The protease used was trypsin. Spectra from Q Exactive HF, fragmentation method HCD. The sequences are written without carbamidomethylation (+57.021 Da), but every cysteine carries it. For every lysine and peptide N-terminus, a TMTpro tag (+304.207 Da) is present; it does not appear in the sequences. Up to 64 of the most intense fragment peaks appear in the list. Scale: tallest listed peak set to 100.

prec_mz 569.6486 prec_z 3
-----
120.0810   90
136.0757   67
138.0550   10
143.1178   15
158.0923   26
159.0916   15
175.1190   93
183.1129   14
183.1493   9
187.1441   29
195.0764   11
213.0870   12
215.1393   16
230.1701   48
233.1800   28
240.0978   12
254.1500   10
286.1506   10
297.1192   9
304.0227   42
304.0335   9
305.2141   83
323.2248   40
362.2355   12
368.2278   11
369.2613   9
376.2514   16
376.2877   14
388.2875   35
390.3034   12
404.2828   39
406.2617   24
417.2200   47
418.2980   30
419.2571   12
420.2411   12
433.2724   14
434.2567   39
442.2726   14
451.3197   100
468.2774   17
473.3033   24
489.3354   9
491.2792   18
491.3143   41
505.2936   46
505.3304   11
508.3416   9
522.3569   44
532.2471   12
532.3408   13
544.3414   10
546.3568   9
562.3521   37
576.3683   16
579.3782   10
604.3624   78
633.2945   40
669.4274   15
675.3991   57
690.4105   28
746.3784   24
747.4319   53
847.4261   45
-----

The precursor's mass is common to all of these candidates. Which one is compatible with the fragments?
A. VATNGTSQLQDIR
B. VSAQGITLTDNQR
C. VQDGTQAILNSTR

Candidate B.

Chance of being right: 0.99
Fragment assignments: [(175.1190, "y1 +R"), (417.2200, "y3 +NQ"), (532.2471, "y4 +D"), (633.2945, "y5 +T"), (746.3784, "y6 +L"), (847.4261, "y7 +T"), (404.2828, "b1 +V"), (491.3143, "b2 +S"), (562.3521, "b3 +A"), (690.4105, "b4 +Q"), (747.4319, "b5 +G"), (158.0923, "y1-NH3"), (286.1506, "y2-NH3"), (473.3033, "b2-H2O"), (544.3414, "b3-H2O"), (376.2877, "a1"), (305.2141, "cleaved tag")]